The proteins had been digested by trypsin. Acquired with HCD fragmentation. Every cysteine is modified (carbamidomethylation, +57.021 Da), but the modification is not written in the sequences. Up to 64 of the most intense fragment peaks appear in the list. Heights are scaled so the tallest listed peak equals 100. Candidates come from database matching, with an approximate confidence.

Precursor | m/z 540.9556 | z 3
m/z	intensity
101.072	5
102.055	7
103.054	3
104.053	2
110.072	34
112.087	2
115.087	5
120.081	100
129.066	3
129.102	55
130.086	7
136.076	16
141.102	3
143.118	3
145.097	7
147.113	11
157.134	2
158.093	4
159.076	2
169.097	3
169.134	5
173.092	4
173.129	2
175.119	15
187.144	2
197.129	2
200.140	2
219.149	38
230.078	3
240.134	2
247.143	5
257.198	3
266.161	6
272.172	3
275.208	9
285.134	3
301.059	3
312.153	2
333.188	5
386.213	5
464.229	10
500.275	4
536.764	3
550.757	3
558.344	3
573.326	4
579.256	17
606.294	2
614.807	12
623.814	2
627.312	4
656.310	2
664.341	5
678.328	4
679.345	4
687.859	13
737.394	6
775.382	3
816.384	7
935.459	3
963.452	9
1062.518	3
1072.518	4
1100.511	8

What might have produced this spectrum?
1. FVNDTLRSEFHKK 0.99

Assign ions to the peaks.
y1 147.113, y2 275.208, y9^2 573.326, y11^2 687.859, y12^2 737.394, b2 247.143, b9 1062.518, y1-H2O 129.102, y1-NH3 130.086, y2-H2O 257.198, y11-NH3^2 679.345, a2 219.149, internal ND 230.078, internal HK 266.161, internal FH 285.134, E immonium 102.055, H immonium 110.072, R-NH3 immonium 112.087, F immonium 120.081

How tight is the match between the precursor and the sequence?
m/z (calc) = 540.9546; error = +1.8 ppm.

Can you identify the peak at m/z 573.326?
That peak, m/z 573.326, is y9^2: the last 9 residues (TLRSEFHKK), charge 2+.